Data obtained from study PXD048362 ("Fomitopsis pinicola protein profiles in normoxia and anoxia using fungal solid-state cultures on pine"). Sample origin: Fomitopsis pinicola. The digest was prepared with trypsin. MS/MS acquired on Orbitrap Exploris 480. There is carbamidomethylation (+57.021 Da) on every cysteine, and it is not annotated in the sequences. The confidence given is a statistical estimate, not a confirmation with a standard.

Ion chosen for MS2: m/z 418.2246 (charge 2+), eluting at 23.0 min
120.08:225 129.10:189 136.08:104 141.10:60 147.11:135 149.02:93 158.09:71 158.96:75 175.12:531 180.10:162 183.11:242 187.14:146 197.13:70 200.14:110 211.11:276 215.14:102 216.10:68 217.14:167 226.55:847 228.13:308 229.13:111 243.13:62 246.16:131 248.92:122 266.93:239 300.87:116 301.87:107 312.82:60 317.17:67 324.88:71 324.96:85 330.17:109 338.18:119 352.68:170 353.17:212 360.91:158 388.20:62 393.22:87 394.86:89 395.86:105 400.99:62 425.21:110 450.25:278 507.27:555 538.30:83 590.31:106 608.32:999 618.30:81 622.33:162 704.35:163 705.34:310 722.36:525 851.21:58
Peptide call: LNTGGFAR
Estimated confidence: secure
Chemical formula: C36H58N12O11; Monoisotopic mass: 834.4348 Da; Precursor error: -0.2 ppm; Share of listed intensity explained: 55%; Backbone bonds with an ion: 7 of 7; Measured neutral mass: 834.435 Da
Fragment ions:
| m/z | ion |
|---|---|
| 175.12 | y1+ +R |
| 246.16 | y2+ +A |
| 393.22 | y3+ +F |
| 450.25 | y4+ +G |
| 507.27 | y5+ +G |
| 608.32 | y6+ +T |
| 722.36 | y7+ +N |
| 228.13 | b2+ +LN |
| 158.09 | y1-NH3+ |
| 229.13 | y2-NH3+ |
| 590.31 | y6-H2O+ |
| 704.35 | y7-H2O+ |
| 705.34 | y7-NH3+ |
| 352.68 | y7-H2O++ |
| 353.17 | y7-NH3++ |
| 211.11 | b2-NH3+ |
| 425.21 | b5-H2O+ |
| 200.14 | a2+ |
| 216.10 | int. NT |
| 120.08 | immonium F |